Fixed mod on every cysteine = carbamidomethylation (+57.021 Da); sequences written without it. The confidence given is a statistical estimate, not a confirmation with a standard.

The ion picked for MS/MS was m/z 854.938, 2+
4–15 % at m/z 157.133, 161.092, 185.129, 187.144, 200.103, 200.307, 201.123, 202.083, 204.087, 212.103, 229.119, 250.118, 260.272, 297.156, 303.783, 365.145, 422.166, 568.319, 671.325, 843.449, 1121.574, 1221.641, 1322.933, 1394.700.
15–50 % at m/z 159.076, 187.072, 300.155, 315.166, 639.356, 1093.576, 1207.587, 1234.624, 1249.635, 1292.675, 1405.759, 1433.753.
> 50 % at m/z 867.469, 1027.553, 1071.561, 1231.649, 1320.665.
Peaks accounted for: 161.09 y2, 1027.55 y10, 1231.65 y12, 1394.70 y13, 201.12 b2, 315.17 b3, 1121.57 b10, 1249.64 b11, 1320.67 b12, 1433.75 b13, 297.16 b3-18, 1093.58 a10, 1221.64 a11, 1292.68 a12, 1405.76 a13, 300.16 AID internal, 365.15 SNY internal, 422.17 SNYG internal, 568.32 PRSVQ internal, 639.36 PRSVQA internal
Best hit: ISNYGFPRSVQAIDAA (firm, 99%)
PTMs: none
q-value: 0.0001
From protein: Neutrophil collagenase (Mmp8, O70138)
Residues: 365-380
Observed mass: 1707.861 Da

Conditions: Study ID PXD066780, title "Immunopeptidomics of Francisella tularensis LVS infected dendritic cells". MHC-II (I-Ab) complexes were immunoprecipitated with Y-3P antibody, acid-eluted and cleaned by SCX and C18 solid-phase extraction. Bacterial pellets were lysed in SDC and digested with Lys-C/trypsin. Nano-LC C18 reversed phase with positive-mode HCD DDA on a Q Exactive. Digestion protocol: none (no protease). The peptides were measured on Q Exactive.